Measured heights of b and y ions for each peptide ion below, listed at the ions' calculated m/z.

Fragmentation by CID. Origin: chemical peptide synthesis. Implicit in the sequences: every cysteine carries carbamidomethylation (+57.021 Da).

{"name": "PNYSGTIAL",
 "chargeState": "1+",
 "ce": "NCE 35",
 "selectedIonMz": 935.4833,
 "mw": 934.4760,
 "peaks": [[375.166,33,"b3+"],[417.271,2,"y4+"],[462.198,10,"b4+"],[519.220,8,"b5+"],[561.324,6,"y6+"],[620.267,33,"b6+"],[724.388,12,"y7+"],[733.352,100,"b7+"],[804.389,94,"b8+"]]}

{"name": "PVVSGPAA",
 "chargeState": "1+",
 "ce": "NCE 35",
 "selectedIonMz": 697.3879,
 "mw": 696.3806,
 "peaks": [[258.145,27,"y3+"],[296.197,12,"b3+"],[315.166,23,"y4+"],[383.229,28,"b4+"],[402.198,74,"y5+"],[440.250,82,"b5+"],[501.267,63,"y6+"],[537.303,15,"b6+"],[608.340,100,"b7+"]]}

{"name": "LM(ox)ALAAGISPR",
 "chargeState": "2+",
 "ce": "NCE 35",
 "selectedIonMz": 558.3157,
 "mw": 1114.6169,
 "peaks": [[175.119,3,"y1+"],[261.127,31,"b2+"],[272.172,20,"y2+"],[332.164,39,"b3+"],[359.204,80,"y3+"],[428.256,2,"y9++"],[445.248,27,"b4+"],[472.288,14,"y4+"],[501.774,16,"y10++"],[516.285,30,"b5+"],[529.309,71,"y5+"],[587.322,28,"b6+"],[600.346,76,"y6+"],[644.344,12,"b7+"],[671.383,92,"y7+"],[757.428,48,"b8+"],[784.468,34,"y8+"],[844.460,12,"b9+"],[855.505,100,"y9+"]]}

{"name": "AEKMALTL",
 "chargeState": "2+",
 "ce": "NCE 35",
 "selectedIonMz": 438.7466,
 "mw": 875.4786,
 "peaks": [[132.102,17,"y1+"],[201.087,37,"b2+"],[233.150,67,"y2+"],[329.182,8,"b3+"],[346.234,23,"y3+"],[373.199,40,"b7++"],[403.228,4,"y7++"],[417.271,8,"y4+"],[460.222,8,"b4+"],[531.260,35,"b5+"],[548.311,13,"y5+"],[644.344,92,"b6+"],[676.406,92,"y6+"],[745.391,100,"b7+"],[805.449,4,"y7+"]]}

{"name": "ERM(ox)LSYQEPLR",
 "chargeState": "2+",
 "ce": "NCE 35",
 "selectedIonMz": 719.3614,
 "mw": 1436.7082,
 "peaks": [[286.151,1,"b2+"],[288.203,28,"y2+"],[317.155,3,"b5++"],[385.256,1,"y3+"],[398.687,6,"b6++"],[403.214,3,"y6++"],[433.186,2,"b3+"],[446.730,3,"y7++"],[462.716,1,"b7++"],[503.272,7,"y8++"],[514.298,3,"y4+"],[527.237,2,"b8++"],[546.270,12,"b4+"],[576.790,35,"y9++"],[632.306,3,"b10++"],[633.302,6,"b5+"],[642.357,4,"y5+"],[654.840,7,"y10++"],[796.366,1,"b6+"],[805.420,3,"y6+"],[892.452,23,"y7+"],[1005.536,15,"y8+"],[1150.520,20,"b9+"],[1152.572,7,"y9+"],[1263.604,100,"b10+"],[1308.673,3,"y10+"]]}

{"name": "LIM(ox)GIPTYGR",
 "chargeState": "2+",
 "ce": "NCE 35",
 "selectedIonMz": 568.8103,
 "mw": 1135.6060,
 "peaks": [[227.175,3,"b2+"],[374.211,9,"b3+"],[395.204,1,"y3+"],[431.232,9,"b4+"],[455.726,19,"y8++"],[512.268,3,"y9++"],[544.316,55,"b5+"],[593.304,100,"y5+"],[706.388,2,"y6+"],[763.410,19,"y7+"],[905.480,1,"b8+"],[910.445,16,"y8+"]]}

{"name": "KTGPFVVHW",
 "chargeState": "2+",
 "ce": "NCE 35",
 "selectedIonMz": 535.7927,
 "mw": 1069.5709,
 "peaks": [[205.097,100,"y1+"],[230.150,3,"b2+"],[270.650,1,"y4++"],[315.684,2,"b6++"],[342.156,27,"y2+"],[344.184,1,"y5++"],[384.224,1,"b4+"],[392.711,4,"y6++"],[421.221,1,"y7++"],[433.748,72,"b8++"],[441.224,12,"y3+"],[471.745,1,"y8++"],[630.361,12,"b6+"],[687.361,2,"y5+"],[729.429,41,"b7+"],[784.414,6,"y6+"],[841.436,24,"y7+"],[866.488,49,"b8+"],[942.483,39,"y8+"]]}

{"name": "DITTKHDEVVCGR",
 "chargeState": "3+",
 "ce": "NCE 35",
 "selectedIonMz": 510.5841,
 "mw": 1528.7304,
 "peaks": [[175.119,1,"y1+"],[229.118,6,"b2+"],[232.140,2,"y2+"],[246.123,2,"y4++"],[330.166,2,"b3+"],[348.687,1,"b6++"],[392.171,11,"y3+"],[406.201,8,"b7++"],[470.722,12,"b8++"],[486.222,6,"y8++"],[491.239,32,"y4+"],[520.256,4,"b9++"],[550.269,4,"y9++"],[569.791,5,"b10++"],[590.308,10,"y5+"],[600.793,12,"y10++"],[649.806,1,"b11++"],[651.317,100,"y11++"],[678.317,5,"b12++"],[707.859,3,"y12++"],[719.350,4,"y6+"],[811.394,3,"b7+"],[834.377,2,"y7+"],[971.436,3,"y8+"]]}